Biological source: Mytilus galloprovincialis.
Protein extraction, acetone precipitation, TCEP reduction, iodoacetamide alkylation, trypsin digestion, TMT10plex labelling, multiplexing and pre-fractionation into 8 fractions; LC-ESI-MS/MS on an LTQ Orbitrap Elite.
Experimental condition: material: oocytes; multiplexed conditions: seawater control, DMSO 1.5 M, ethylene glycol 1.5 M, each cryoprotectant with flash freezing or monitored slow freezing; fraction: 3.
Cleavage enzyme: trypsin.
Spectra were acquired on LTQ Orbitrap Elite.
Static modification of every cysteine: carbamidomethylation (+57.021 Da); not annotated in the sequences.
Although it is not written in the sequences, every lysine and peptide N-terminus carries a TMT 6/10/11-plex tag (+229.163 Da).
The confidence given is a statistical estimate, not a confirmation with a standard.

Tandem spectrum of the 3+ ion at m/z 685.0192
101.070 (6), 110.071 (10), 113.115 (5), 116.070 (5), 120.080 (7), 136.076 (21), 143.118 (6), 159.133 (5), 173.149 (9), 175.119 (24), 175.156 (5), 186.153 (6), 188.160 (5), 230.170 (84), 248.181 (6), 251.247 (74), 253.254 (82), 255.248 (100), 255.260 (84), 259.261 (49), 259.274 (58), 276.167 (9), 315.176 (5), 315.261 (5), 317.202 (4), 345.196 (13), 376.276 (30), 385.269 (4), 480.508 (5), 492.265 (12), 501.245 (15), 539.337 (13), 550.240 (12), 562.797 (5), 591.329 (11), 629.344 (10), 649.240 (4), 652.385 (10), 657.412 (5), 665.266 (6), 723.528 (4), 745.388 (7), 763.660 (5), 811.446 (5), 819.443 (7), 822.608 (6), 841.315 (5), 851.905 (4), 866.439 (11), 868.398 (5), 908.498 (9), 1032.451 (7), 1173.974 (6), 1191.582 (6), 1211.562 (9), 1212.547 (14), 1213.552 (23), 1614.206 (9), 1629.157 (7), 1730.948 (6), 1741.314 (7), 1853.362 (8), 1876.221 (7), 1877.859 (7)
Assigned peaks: 376.28 is y1 | 539.34 is y2 | 811.45 is y5 | 908.50 is y6 | 629.34 is b4 | 1032.45 is b8 | 101.07 is immonium Q | 136.08 is immonium Y | 230.17 is tag ion
ID: VDQGCEGGLPSNAYK
Confidence in the match: probable
Modified residues: only the fixed ones
Molecular formula: C82[13C]8H143N21[15N]2O29S
Intensity explained: 18%
Backbone bonds with an ion: 6 of 14
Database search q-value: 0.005
Residues the ladder does not order: V1-G4, C5-G8, S11-A13